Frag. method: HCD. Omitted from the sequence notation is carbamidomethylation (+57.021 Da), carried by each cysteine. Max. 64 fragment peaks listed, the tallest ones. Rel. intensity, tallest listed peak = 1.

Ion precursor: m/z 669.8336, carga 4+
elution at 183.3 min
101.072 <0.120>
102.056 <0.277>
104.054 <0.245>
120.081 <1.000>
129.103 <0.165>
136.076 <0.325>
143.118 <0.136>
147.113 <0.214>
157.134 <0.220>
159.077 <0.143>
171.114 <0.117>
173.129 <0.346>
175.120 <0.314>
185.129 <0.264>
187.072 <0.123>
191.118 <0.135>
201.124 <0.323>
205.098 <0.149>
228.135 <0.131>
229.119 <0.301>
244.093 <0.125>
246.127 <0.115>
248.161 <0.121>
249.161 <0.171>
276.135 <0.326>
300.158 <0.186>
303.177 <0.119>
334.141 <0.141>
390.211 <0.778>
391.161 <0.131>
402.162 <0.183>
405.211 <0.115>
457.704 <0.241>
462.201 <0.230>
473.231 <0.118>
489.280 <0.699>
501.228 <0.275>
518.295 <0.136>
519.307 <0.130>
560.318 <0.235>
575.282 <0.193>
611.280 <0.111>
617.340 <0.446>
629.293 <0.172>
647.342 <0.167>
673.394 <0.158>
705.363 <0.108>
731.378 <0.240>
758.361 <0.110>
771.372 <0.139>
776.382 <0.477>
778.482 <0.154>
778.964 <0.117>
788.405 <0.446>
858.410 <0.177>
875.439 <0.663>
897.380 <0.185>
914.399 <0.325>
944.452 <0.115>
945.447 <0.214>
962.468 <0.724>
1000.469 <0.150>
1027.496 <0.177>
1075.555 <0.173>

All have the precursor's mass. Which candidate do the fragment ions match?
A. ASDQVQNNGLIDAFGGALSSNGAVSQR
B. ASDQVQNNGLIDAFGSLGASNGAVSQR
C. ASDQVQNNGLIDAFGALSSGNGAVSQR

C; ASDQVQNNGLIDAFGALSSGNGAVSQR. The b and y ion matches total 13 for A, 13 for B and 17 for C.

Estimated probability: 0.99
Explained peaks: 101.072 (immonium Q), 120.081 (immonium F), 143.118 (internal-GL-28), 157.134 (internal-AL-28), 159.077 (b2), 171.114 (internal-GL), 173.129 (internal-LS-28), 175.120 (y1), 185.129 (internal-AL), 187.072 (internal-DA), 201.124 (internal-LS), 205.098 (internal-FG), 228.135 (internal-QV), 229.119 (internal-ID), 244.093 (internal-DQ), 276.135 (internal-AFG), 300.158 (internal-IDA), 303.177 (y2), 334.141 (internal-DAF), 390.211 (y3), 391.161 (internal-DAFG), 402.162 (b4), 473.231 (y10-17^2+), 489.280 (y4), 501.228 (b5), 560.318 (y5), 611.280 (b6-18), 617.340 (y6), 629.293 (b6), 731.378 (y7), 771.372 (y8-17), 788.405 (y8), 858.410 (y9-17), 875.439 (y9), 897.380 (b9-17), 914.399 (b9), 944.452 (y10-18), 945.447 (y10-17), 962.468 (y10), 1027.496 (b10), 1075.555 (y11)